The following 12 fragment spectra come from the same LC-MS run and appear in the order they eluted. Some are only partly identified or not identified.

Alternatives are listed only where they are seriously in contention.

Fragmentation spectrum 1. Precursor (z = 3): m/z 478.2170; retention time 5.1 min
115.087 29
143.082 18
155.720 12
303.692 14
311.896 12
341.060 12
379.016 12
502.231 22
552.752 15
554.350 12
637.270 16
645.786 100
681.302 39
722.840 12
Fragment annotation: 502.23 (y8++); 552.75 (y9++ +T); 645.79 (y11++ +GE); 681.30 (y12++ +A); 143.08 (b2+ +AA); 637.27 (y11-NH3++); 115.09 (a2+)
Possible sequences:
1) AAGETPRYDGHCR, probability 0.90
Modified residues: none
Mass error: -1.5 ppm
Intensity explained: 73%
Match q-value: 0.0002
Source protein: Glutamate--tRNA ligase (gltX, A0A4P9CEH4)
Residues whose order the peaks leave open: G3-E4, P6-R13

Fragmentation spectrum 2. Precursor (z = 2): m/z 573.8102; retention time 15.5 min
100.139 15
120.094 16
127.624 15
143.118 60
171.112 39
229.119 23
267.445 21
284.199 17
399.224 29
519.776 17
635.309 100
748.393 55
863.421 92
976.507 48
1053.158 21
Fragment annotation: 635.31 (y6+); 748.39 (y7+ +I); 863.42 (y8+ +D); 976.51 (y9+ +I); 171.11 (b2+ +AV); 284.20 (b3+ +I); 399.22 (b4+ +D); 143.12 (a2+); 229.12 (int ID)
Possible sequences:
1) AVIDIGTNSTR, probability 0.90
Modified residues: none
Mass error: +1.6 ppm
Intensity explained: 82%
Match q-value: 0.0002
Source protein: Ppx/GppA family phosphatase (CPZ25_009185, A0A4P9C7I8)
Residues whose order the peaks leave open: A1-V2, G6-R11

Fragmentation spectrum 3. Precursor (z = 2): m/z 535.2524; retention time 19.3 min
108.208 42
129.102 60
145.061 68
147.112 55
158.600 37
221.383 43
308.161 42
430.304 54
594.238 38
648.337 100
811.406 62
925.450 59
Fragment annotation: 147.11 (y1+ +K); 430.30 (y4+ +IGL); 648.34 (y6+ +CD); 811.41 (y7+ +Y); 925.45 (y8+ +N); 145.06 (b2+ +GS); 129.10 (y1-H2O+)
Possible sequences:
1) GSNYCDIGLK, probability 0.99
Modified residues: none
Mass error: -0.7 ppm
Intensity explained: 69%
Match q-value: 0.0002
Source protein: N-acetyl-gamma-glutamyl-phosphate reductase (argC, A0A4P9C4X8)
Residues whose order the peaks leave open: G1-S2, C5-D6, I7-L9

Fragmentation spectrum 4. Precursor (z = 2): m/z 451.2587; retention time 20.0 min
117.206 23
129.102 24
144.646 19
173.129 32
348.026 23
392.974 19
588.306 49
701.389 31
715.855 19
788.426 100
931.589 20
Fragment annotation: 588.31 (y5+); 701.39 (y6+ +I); 788.43 (y7+ +S); 173.13 (a2+)
Possible sequences:
1) ISIENLGR, probability 0.90
Modified residues: none
Mass error: -0.0 ppm
Intensity explained: 59%
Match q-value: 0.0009
Source protein: Peptidase M20 dimerisation domain-containing protein (CPZ25_000270, A0A4P9C3G5)
Residues whose order the peaks leave open: E4-R8

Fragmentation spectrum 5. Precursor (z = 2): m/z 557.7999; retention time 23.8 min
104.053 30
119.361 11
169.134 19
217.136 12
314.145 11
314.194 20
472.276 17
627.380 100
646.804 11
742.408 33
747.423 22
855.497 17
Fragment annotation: 627.38 (y5+); 314.19 (y5++); 742.41 (y6+ +D); 855.50 (y7+ +I); 104.05 (imm. M)
Possible sequences:
1) GAMIDPIIER, probability 0.90
Modified residues: none
Mass error: +0.0 ppm
Intensity explained: 66%
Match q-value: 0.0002
Source protein: ATP phosphoribosyltransferase (hisG, A0A4P9C909)
Residues whose order the peaks leave open: G1-M3, P6-R10

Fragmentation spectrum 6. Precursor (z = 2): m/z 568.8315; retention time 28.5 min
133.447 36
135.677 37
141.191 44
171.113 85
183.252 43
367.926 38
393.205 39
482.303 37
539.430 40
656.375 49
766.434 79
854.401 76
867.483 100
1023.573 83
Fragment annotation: 766.43 (y6+); 867.48 (y7+ +T); 1023.57 (y9+ +GV); 171.11 (b2+ +LG)
Possible sequences:
1) LGVTELLYTK, probability 0.90
Modified residues: none
Mass error: -0.4 ppm
Intensity explained: 44%
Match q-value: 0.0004
Source protein: Transcription antitermination protein NusB (nusB, A0A4P9CCK4)
Residues whose order the peaks leave open: E5-K10

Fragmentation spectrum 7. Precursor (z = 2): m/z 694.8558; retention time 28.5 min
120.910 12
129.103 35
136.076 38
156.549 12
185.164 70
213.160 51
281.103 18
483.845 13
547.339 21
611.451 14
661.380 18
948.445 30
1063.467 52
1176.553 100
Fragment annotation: 948.45 (y7+); 1063.47 (y8+ +D); 1176.55 (y9+ +I); 213.16 (b2+ +IV); 185.16 (a2+)
Possible sequences:
1) IVIDSEWELER, probability 0.90
Modified residues: none
Mass error: -0.9 ppm
Intensity explained: 63%
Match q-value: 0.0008
Source protein: Diaminopimelate decarboxylase (lysA, A0A2A5TG54)
Residues whose order the peaks leave open: I1-V2, S5-R11

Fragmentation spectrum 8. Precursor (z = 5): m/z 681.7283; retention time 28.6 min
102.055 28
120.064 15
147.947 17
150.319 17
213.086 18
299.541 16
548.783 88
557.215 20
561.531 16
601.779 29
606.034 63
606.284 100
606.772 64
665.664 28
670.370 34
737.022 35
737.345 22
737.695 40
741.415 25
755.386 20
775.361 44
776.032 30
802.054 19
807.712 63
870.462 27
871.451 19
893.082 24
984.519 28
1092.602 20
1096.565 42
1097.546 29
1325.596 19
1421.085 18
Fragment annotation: 755.39 (y6+); 1096.57 (y9+ +PML); 548.78 (y9++); 737.02 (y19+++); 775.36 (y20+++ +D); 807.71 (y21+++ +P); 670.37 (b6+); 741.42 (b7+ +A); 870.46 (b8+ +E); 102.06 (imm. E)
Possible sequences:
1) KALIEDAENPDSENDFGHNVIPMLHEEGKR, probability 0.90
Modified residues: none
Mass error: -1.5 ppm
Intensity explained: 38%
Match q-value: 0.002
Source protein: Glucose-1-phosphate adenylyltransferase (glgC, A0A4P9C7X1)
Residues whose order the peaks leave open: K1-D6, S12-I21, P22-L24, H25-R30

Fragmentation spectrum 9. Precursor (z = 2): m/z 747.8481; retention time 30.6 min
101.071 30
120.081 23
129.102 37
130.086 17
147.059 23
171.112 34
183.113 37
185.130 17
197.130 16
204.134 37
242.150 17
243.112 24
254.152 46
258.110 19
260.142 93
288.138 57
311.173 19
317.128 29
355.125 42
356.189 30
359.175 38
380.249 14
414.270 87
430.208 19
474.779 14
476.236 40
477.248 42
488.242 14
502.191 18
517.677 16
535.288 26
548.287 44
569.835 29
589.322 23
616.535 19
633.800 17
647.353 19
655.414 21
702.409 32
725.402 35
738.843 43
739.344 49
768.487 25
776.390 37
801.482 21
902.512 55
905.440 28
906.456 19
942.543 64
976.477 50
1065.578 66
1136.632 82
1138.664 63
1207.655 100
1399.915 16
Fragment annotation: 477.25 (y4+); 548.29 (y5+ +A); 647.35 (y6+ +V); 776.39 (y7+ +E); 905.44 (y8+ +E); 976.48 (y9+ +A); 258.11 (b2+ +QE); 129.10 (y1-H2O+); 130.09 (y1-NH3+); 260.14 (y2-H2O+); 355.13 (b3-NH3+); 502.19 (b4-NH3+); 101.07 (a1+); 738.84 (precursor-H2O++); 739.34 (precursor-NH3++); 242.15 (int VAA); 120.08 (imm. F)
Possible sequences:
1) QENFAEEVAAQMK, probability 0.99
Modified residues: none
Mass error: -0.3 ppm
Intensity explained: 32%
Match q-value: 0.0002
Source protein: Elongation factor Ts (tsf, A0A2A5TA19)
Residues whose order the peaks leave open: Q1-E2, N3-F4, A10-K13

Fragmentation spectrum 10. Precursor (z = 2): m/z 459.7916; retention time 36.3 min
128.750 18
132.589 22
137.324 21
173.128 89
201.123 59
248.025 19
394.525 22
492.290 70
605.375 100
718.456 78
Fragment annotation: 492.29 (y4+); 605.38 (y5+ +L); 718.46 (y6+ +I); 201.12 (b2+ +SL); 173.13 (a2+)
Possible sequences:
1) SLILFGLR, probability 0.90
Modified residues: none
Mass error: -1.3 ppm
Intensity explained: 80%
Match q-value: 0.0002
Source protein: Hydroxylamine reductase (hcp, A0A4V1GLL1)
Residues whose order the peaks leave open: S1-L2, F5-R8

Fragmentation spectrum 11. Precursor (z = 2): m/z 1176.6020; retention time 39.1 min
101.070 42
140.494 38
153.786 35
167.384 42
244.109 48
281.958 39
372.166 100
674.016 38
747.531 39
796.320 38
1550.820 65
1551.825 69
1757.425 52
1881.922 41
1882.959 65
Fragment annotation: 1550.82 (y13+); 244.11 (b2+ +GW); 372.17 (b3+ +Q); 101.07 (imm. Q); 1551.83 (y13+ isotope)
Possible sequences:
1) GWQVPAYPLPENLQDDIIQR, probability 0.60

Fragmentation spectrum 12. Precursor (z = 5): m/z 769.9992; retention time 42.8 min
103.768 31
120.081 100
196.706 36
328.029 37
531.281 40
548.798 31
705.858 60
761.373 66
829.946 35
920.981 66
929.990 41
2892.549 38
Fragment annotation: 531.28 (y5+); 705.86 (y13++); 920.98 (y17++); 829.95 (b15++); 929.99 (b17++ +VT); 761.37 (y14-H2O++); 120.08 (imm. F)
Possible sequences:
1) LDTPKDKFTIGIVDDVTFTSLEVTDNIHTVPEGTK, probability 0.60

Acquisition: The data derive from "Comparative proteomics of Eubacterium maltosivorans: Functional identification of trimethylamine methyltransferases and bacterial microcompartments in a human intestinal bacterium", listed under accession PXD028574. Biological source: Eubacterium maltosivorans. Cell pellets were sonicated, reduced (DTT), denatured (urea), alkylated (acrylamide), cleaned up by PAC on speedbeads, trypsin-digested overnight; peptides analysed by nanoLC-MS/MS on an Orbitrap Exploris 480. The sample: material: cells; medium: basal medium with 2.5 g/L peptone and 2.5 g/L yeast extract; time: late exponential phase. The digestion used trypsin. How were the spectra acquired? On Orbitrap Exploris 480, using HCD.